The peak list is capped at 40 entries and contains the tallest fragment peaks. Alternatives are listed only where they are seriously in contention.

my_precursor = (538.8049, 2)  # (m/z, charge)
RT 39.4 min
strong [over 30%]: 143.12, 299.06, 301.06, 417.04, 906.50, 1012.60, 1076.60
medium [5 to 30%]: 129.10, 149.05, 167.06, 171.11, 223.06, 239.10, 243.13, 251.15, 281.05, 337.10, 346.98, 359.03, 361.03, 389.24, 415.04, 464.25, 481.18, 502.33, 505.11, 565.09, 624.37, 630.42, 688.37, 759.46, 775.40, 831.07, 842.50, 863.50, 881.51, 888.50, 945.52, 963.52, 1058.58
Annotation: 389.24 [y3 +KEL], 502.33 [y4 +I], 630.42 [y5 +K], 759.46 [y6 +E], 906.50 [y7 +M(ox)], 171.11 [b2 +GL], 688.37 [b6], 945.52 [b8 +KE], 243.13 [y2-H2O], 842.50 [y7-CH4SO], 888.50 [y7-H2O], 624.37 [b6-CH4SO], 881.51 [b8-CH4SO], 464.25 [b8-H2O++], 143.12 [a2], 1076.60 [precursor]
Sequence: GLM(ox)EKIKEL
ID confidence: high, 99%
Not ruled out: none in contention
Mods: oxidation on M3
Chemical formula: C47H85N11O15S
Intensity explained: 41%

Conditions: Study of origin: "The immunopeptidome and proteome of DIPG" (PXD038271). The sample was obtained from Homo sapiens. Sample details: strain: SU-DIPG43; material: cultured cells; health: diffuse intrinsic pontine glioma; medium: tumor stem medium; extract: HLA-A2 peptide pull-down (BB7.2); method: Q Exactive Plus, nanoLC-MS/MS DDA. No protease was added before measurement.